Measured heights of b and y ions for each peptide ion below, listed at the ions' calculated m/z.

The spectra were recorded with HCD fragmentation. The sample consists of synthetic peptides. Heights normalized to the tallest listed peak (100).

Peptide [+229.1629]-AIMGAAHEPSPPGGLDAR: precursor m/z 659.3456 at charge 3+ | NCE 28
(246.156, 20) [y2] (391.711, 22) [y8(2+)] (435.227, 2) [y9(2+)] (441.247, 41) [b7(2+)]
(483.754, 8) [y10(2+)] (505.768, 100) [b8(2+)] (548.275, 1) [y11(2+)] (554.295, 5) [b9(2+)]
(588.310, 1) [y6] (597.811, 9) [b10(2+)] (602.353, 1) [b4] (616.805, 3) [y12(2+)]
(673.390, 5) [b5] (685.363, 4) [y7] (744.428, 20) [b6] (782.416, 8) [y8]
(865.940, 8) [b16(2+)] (869.448, 3) [y9] (881.486, 3) [b7] (966.500, 44) [y10]
(1010.529, 6) [b8] (1095.543, 3) [y11]

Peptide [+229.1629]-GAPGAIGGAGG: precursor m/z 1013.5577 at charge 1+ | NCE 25
(287.192, 6) [b1] (318.141, 1) [y5] (358.229, 72) [b2] (431.225, 4) [y6]
(455.282, 5) [b3] (502.262, 1) [y7] (512.303, 9) [b4] (583.340, 48) [b5]
(656.336, 100) [y9] (696.424, 79) [b6] (727.373, 13) [y10] (753.446, 21) [b7]
(810.467, 16) [b8] (881.504, 38) [b9] (938.526, 12) [b10]

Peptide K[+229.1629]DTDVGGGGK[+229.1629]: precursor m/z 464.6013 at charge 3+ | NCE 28
(217.152, 2) [y2(2+)] (245.663, 11) [y3(2+)] (274.174, 4) [y4(2+)] (287.674, 2) [b3(2+)]
(302.684, 10) [y5(2+)] (345.187, 11) [b4(2+)] (352.219, 7) [y6(2+)] (376.276, 11) [y1]
(394.721, 6) [b5(2+)] (409.732, 2) [y7(2+)] (423.232, 9) [b6(2+)] (433.297, 27) [y2]
(451.743, 5) [b7(2+)] (473.292, 10) [b2] (480.253, 4) [b8(2+)] (490.319, 30) [y3]
(547.340, 44) [y4] (574.340, 4) [b3] (604.362, 100) [y5] (689.367, 84) [b4]
(703.430, 2) [y6] (788.435, 15) [b5] (845.457, 4) [b6]

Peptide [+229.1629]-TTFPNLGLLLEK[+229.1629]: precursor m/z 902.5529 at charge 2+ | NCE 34
(331.218, 44) [b1] (376.276, 68) [y1] (432.266, 66) [b2] (505.318, 38) [y2]
(579.334, 100) [b3] (613.390, 8) [y9(2+)] (618.402, 37) [y3] (676.387, 2) [b4]
(686.924, 3) [y10(2+)] (731.486, 27) [y4] (790.430, 17) [b5] (844.570, 10) [y5]
(901.592, 37) [y6] (960.535, 14) [b7] (1014.676, 9) [y7] (1073.619, 14) [b8]
(1128.719, 6) [y8] (1186.703, 14) [b9] (1225.772, 68) [y9] (1299.787, 8) [b10]
(1372.840, 9) [y10] (1428.830, 9) [b11] (1473.888, 8) [y11]

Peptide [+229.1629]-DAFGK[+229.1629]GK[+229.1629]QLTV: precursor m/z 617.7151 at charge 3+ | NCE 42
(118.086, 2) [y1] (219.134, 10) [y2] (345.197, 100) [b1] (416.234, 45) [b2]
(489.295, 10) [b5(2+)] (517.805, 5) [b6(2+)] (563.303, 26) [b3] (616.411, 5) [y7(2+)]
(620.324, 11) [b4] (644.921, 14) [y8(2+)] (696.434, 3) [b7(2+)] (718.456, 11) [y9(2+)]
(753.974, 30) [y10(2+)] (760.464, 4) [b8(2+)] (817.534, 6) [y5] (874.556, 16) [y6]
(977.582, 3) [b5] (1034.604, 3) [b6]

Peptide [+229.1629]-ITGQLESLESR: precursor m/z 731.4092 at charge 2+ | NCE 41
(175.119, 56) [y1] (262.151, 100) [y2] (343.254, 51) [b1] (391.194, 8) [y3]
(444.302, 20) [b2] (501.323, 21) [b3] (504.278, 8) [y4] (591.310, 41) [y5]
(629.382, 87) [b4] (720.352, 9) [y6] (742.466, 31) [b5] (833.436, 10) [y7]
(871.509, 30) [b6] (958.541, 26) [b7] (961.495, 3) [y8] (1018.516, 18) [y9]
(1071.625, 4) [b8] (1119.564, 30) [y10] (1200.667, 3) [b9]

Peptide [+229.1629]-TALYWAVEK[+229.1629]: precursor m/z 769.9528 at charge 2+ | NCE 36
(331.218, 38) [b1] (376.276, 57) [y1] (402.255, 68) [b2] (505.318, 49) [y2]
(515.339, 100) [b3] (604.387, 45) [y3] (675.424, 68) [y4] (678.402, 83) [b4]
(861.503, 70) [y5] (864.482, 43) [b5] (935.519, 53) [b6] (1024.567, 50) [y6]
(1034.587, 30) [b7] (1137.651, 21) [y7] (1163.630, 22) [b8] (1208.688, 21) [y8]

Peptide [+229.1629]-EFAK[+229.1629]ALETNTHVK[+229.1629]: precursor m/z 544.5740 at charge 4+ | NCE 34
(306.705, 41) [y3(2+)] (357.229, 15) [y4(2+)] (359.213, 5) [b1] (376.276, 85) [y1]
(414.250, 3) [y5(2+)] (464.774, 11) [y6(2+)] (467.792, 13) [b4(2+)] (475.344, 100) [y2]
(503.310, 25) [b5(2+)] (506.281, 2) [b2] (559.852, 26) [b6(2+)] (567.651, 20) [b11(3+)]
(577.318, 2) [b3] (600.673, 7) [b12(3+)] (606.361, 3) [y12(3+)] (612.403, 23) [y3]
(624.374, 41) [b7(2+)] (674.897, 20) [b8(2+)] (713.451, 5) [y4] (731.919, 48) [b9(2+)]
(782.443, 34) [b10(2+)]

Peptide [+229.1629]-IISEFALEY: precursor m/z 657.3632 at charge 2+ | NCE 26
(182.081, 5) [y1] (311.124, 5) [y2] (343.254, 2) [b1] (424.208, 2) [y3]
(456.338, 3) [b2] (543.370, 1) [b3] (672.413, 19) [b4] (819.481, 28) [b5]
(890.518, 100) [b6] (1003.603, 40) [b7] (1132.645, 9) [b8]

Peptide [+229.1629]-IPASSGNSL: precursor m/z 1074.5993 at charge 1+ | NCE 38
(219.134, 3) [y2] (333.177, 1) [y3] (343.254, 100) [b1] (440.307, 9) [b2]
(477.230, 1) [y5] (511.344, 11) [b3] (564.262, 2) [y6] (598.376, 7) [b4]
(685.408, 3) [b5] (732.352, 11) [y8] (742.430, 2) [b6] (856.473, 3) [b7]

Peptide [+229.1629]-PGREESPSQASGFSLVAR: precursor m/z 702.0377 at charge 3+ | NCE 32
(175.119, 68) [y1] (246.156, 8) [y2] (335.198, 10) [b4(2+)] (399.719, 36) [b5(2+)]
(443.235, 42) [b6(2+)] (535.277, 26) [b8(2+)] (545.341, 22) [y5] (599.307, 100) [b9(2+)]
(610.325, 16) [y12(2+)] (634.825, 94) [b10(2+)] (678.341, 40) [b11(2+)] (706.852, 46) [b12(2+)]
(749.430, 82) [y7] (780.386, 22) [b13(2+)] (823.902, 48) [b14(2+)] (836.462, 72) [y8]
(880.444, 62) [b15(2+)] (907.500, 50) [y9] (929.978, 22) [b16(2+)] (965.497, 42) [b17(2+)]
(1219.643, 10) [y12] (1306.675, 14) [y13]

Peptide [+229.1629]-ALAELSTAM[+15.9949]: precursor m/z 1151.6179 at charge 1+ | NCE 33
(301.207, 23) [b1] (414.291, 30) [b2] (485.328, 29) [b3] (614.371, 100) [b4]
(727.455, 56) [b5] (814.487, 34) [b6] (915.535, 19) [b7] (986.572, 20) [b8]